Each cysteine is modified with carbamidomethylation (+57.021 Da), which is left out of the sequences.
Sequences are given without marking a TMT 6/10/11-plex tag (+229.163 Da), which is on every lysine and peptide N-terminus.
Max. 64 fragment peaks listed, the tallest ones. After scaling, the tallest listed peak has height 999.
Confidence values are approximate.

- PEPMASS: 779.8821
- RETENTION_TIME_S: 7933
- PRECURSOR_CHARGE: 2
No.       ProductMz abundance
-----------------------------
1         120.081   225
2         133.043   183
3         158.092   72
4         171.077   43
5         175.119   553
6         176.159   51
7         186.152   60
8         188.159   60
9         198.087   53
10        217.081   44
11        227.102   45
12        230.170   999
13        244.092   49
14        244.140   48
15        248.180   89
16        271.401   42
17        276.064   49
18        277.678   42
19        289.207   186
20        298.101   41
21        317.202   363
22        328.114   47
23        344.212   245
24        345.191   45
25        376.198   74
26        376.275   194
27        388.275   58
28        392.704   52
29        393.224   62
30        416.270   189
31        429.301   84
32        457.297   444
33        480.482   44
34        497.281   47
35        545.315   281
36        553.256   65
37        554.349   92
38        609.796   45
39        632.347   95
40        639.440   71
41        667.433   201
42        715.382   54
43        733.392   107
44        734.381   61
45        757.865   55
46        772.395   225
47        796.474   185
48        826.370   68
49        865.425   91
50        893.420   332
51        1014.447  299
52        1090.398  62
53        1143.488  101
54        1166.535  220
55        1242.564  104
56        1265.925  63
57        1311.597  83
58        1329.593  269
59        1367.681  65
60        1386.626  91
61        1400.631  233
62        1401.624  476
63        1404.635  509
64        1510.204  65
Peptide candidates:
1. SVESTCLCFAR	firm, 99%
Formula: C62[13C]4H108N17[15N]O21S2; Calculated mass: 1557.7482 Da; Bonds covered: 9 of 10; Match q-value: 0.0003; From protein: E3 ubiquitin-protein ligase TRIP12 (TRIP12, Q14669); Protein positions: 618-628; Taxon: Homo sapiens; Observed mass: 1557.750 Da; Order not shown by the fragments: F9-A10
Peak identities:
* 230.170 = whole tag
* 175.119 = y1
* 317.202 = b1
* 893.420 = b6
* 1014.447 = y8
* 545.315 = b3
* 120.081 = imm. F
* 1166.535 = b8
* 416.270 = b2
* 289.207 = a1
* 133.043 = imm. C(cam)
* 733.392 = b5
* 1242.564 = y10
* 1143.488 = y9
* 632.347 = b4
* 865.425 = a6
* 376.198 = y3-NH3
* 158.092 = y1-NH3
* 826.370 = y6
* 553.256 = y4
* 393.224 = y3
* 388.275 = a2
* 715.382 = b5-H2O

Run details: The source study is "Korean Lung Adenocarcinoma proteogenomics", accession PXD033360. Source organism: Homo sapiens. Recorded for this sample: material: lung tissue; clinical group: never-smoker lung adenocarcinoma without EGFR or ALK alteration; extract: tryptic peptides, high-pH reversed-phase fraction, global proteome; fraction: 14. Digestion enzyme: trypsin. Instrument: Q Exactive (fragmentation by HCD).